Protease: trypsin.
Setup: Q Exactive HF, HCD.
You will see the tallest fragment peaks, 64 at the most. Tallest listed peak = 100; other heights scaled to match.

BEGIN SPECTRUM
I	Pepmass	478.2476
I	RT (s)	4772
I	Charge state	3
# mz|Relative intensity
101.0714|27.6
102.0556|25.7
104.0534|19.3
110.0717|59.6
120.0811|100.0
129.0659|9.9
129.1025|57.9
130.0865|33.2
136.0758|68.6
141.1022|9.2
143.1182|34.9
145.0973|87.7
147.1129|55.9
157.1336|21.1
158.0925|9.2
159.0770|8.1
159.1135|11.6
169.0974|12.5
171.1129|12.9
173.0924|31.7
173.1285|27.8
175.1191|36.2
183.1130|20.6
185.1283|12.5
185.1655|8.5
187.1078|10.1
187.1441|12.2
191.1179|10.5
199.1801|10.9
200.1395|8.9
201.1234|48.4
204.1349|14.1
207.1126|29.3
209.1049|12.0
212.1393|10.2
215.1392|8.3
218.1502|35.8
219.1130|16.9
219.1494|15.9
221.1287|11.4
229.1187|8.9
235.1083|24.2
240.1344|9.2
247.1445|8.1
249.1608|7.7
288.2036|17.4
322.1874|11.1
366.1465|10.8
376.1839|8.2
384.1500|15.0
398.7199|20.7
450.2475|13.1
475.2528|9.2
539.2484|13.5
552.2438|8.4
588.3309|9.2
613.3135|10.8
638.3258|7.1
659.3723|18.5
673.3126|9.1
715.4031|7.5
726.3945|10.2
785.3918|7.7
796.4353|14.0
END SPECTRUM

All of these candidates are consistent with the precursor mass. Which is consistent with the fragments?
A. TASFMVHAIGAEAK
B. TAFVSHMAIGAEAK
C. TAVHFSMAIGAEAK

Answer: A (TASFMVHAIGAEAK).

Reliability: 0.99
Peak assignments: 101.0714 int. GA-CO, 102.0556 imm E, 104.0534 imm M, 110.0717 imm H, 120.0811 imm F, 129.0659 int. GA, 129.1025 y1-H2O, 130.0865 y1-NH3, 143.1182 int. IG-CO, 145.0973 a2, 147.1129 y1, 157.1336 int. AI-CO, 159.0770 int. AS, 171.1129 int. IG, 173.0924 b2, 185.1283 int. AI, 200.1395 y2-H2O, 201.1234 y2-NH3, 207.1126 int. SF-CO, 209.1049 int. HA, 218.1502 y2, 235.1083 int. SF, 322.1874 int. HAI, 366.1465 int. SFM, 398.7199 y8^2+, 475.2528 y5, 588.3309 y6, 659.3723 y7, 796.4353 y8